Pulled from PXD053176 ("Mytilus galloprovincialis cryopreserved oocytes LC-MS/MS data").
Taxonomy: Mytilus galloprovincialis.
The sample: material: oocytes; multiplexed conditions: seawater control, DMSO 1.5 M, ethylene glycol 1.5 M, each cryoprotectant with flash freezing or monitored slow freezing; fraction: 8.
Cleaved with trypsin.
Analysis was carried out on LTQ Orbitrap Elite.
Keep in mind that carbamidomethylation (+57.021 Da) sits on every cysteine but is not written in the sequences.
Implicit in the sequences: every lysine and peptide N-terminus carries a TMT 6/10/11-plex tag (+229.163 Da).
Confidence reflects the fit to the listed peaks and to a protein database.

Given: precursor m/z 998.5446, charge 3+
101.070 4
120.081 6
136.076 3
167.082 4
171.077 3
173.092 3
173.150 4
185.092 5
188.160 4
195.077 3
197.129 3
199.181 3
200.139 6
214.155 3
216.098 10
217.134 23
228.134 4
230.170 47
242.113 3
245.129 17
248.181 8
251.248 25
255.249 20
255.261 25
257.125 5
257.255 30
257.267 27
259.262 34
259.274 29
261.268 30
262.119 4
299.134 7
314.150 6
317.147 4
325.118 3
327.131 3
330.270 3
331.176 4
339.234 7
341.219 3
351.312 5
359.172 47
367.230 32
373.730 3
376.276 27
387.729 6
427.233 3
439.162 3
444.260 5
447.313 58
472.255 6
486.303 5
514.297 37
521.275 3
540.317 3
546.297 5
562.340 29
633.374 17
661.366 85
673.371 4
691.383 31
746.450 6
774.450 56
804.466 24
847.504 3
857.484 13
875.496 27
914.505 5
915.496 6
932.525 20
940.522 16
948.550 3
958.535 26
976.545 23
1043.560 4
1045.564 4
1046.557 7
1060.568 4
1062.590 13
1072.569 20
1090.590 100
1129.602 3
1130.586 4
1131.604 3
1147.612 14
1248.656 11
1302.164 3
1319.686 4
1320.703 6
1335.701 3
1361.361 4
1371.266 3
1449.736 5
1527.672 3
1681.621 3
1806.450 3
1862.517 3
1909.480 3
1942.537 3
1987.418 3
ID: HFFITTNPFNILATSQQLEDAK 99%
Modified residues: only the fixed ones | Calculated mass: 2992.6064 Da | Mass error: +1.9 ppm | Bonds covered: 15 of 21 | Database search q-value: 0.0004 | Taxon: Mytilus galloprovincialis
Peak assignments: 101.070 -> imm(Q), 120.081 -> imm(F), 173.092 -> int. AT, 200.139 -> int. NI-CO, 216.098 -> int. TN, 217.134 -> int. PF-CO, 228.134 -> int. NI, 230.170 -> whole tag, 245.129 -> int. PF, 257.125 -> int. QQ, 262.119 -> int. FN, 299.134 -> int. TTN-H2O, 317.147 -> int. TTN, 339.234 -> a1, 341.219 -> int. NIL, 359.172 -> int. NPF, 367.230 -> b1, 376.276 -> y1, 387.729 -> b4^2, 447.313 -> y2, 472.255 -> int. PFNI, 486.303 -> a2, 514.297 -> b2, 562.340 -> y3, 633.374 -> a3, 661.366 -> b3, 673.371 -> y4-H2O, 691.383 -> y4, 746.450 -> a4, 774.450 -> b4, 804.466 -> y5, 847.504 -> a5, 857.484 -> b5-H2O, 875.496 -> b5, 915.496 -> y6-NH3, 932.525 -> y6, 948.550 -> a6, 958.535 -> b6-H2O, 976.545 -> b6, 1043.560 -> y7-NH3, 1062.590 -> a7, 1072.569 -> b7-H2O, 1090.590 -> b7, 1129.602 -> y8-H2O, 1130.586 -> y8-NH3, 1147.612 -> y8, 1248.656 -> y9